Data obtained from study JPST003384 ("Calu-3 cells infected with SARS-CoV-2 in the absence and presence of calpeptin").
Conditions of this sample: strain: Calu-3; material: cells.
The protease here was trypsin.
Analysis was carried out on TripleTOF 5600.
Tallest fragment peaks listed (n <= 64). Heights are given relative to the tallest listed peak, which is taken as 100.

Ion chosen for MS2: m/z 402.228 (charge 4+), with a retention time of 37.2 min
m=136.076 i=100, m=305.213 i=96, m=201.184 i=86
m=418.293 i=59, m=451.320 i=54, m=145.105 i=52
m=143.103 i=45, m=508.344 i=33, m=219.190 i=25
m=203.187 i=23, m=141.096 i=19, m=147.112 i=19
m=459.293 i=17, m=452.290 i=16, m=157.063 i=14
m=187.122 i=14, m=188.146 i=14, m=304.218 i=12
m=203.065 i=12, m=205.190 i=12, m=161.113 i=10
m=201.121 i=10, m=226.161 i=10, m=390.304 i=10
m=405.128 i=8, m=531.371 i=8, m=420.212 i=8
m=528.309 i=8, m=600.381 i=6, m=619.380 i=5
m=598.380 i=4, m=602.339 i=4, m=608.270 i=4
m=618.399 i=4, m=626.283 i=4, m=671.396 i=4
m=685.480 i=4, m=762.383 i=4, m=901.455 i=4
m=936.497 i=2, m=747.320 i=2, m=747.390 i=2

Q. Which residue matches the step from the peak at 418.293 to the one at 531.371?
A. Subtraction gives 113.078, which matches the residue mass of leucine or isoleucine (L/I) (113.084).

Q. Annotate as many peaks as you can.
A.
- 136.076: imm Y
- 226.161: y1^2
- 305.213: intact tag
- 390.304: a1
- 418.293: b1
- 451.320: y1
- 508.344: y2
- 531.371: b2
- 618.399: b3
- 671.396: y3
- 901.455: y5

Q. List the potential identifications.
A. [iTRAQ8plex]-ILSSDDYGK[iTRAQ8plex]
Posterior probability: 99%

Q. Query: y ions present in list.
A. y1, y2, y3 and y5.

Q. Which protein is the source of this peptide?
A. Spectrin beta chain, non-erythrocytic 1 (SPTBN1, Q01082), residues 660 to 668.

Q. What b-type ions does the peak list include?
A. b1, b2 and b3.

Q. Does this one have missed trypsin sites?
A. No.